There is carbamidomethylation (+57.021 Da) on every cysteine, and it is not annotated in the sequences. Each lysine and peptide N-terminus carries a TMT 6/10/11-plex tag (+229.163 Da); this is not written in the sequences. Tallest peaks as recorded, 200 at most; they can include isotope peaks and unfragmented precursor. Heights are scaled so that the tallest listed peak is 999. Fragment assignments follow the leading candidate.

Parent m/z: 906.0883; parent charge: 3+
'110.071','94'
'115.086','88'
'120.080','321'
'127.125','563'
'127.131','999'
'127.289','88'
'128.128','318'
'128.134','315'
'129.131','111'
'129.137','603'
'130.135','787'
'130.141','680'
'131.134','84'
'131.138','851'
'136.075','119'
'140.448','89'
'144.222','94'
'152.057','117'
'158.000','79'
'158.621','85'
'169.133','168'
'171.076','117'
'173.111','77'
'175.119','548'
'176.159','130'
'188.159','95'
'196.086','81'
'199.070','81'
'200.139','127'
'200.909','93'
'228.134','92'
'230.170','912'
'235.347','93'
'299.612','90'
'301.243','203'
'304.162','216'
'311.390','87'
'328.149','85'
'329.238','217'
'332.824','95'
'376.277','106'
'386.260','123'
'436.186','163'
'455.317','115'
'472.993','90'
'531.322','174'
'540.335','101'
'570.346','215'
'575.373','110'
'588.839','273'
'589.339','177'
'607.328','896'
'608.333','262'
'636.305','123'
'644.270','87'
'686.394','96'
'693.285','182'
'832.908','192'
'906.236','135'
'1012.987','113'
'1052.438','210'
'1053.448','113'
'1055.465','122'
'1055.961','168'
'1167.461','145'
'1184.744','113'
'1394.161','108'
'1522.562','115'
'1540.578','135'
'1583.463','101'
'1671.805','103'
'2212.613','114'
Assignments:
127.125  reporter
127.131  reporter
128.128  reporter
128.134  reporter
129.131  reporter
129.137  reporter
130.135  reporter
130.141  reporter
131.134  reporter
131.138  reporter
136.075  imm Y
175.119  y1
230.170  intact tag
301.243  a1
304.162  y2
329.238  b1
455.317  int(PK)
531.322  b5++
570.346  int(DPK)
588.839  b6++
589.339  b6++ 13C
607.328  b3
608.333  b3 13C
693.285  y5
832.908  b10++
1052.438  y8
1053.448  y8 13C
1055.465  y15++
1055.961  y15++ 13C
1167.461  y9
1522.562  y12-H2O
1540.578  y12
Candidate: VYDPKN[Deamidated]EEDDMVEMEEER
Match confidence: 0.99
Molecular formula: C108[13C]8H180N24[15N]2O44S2 | Calculated monoisotopic mass: 2715.2297 Da | Precursor error: +4.9 ppm | Share of listed intensity explained: 72% | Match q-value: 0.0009 | Taxon: Homo sapiens | Residues the ladder does not order: Y2-D3, P4-K5, E7-D9, M11-E13, M14-E16

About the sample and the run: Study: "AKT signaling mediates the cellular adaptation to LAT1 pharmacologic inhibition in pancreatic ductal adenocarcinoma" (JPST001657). Sample: Homo sapiens. Experimental condition: strain: MIA PaCa-2; material: cells. Digestion of the proteins employed trypsin. The spectra were recorded on Q Exactive.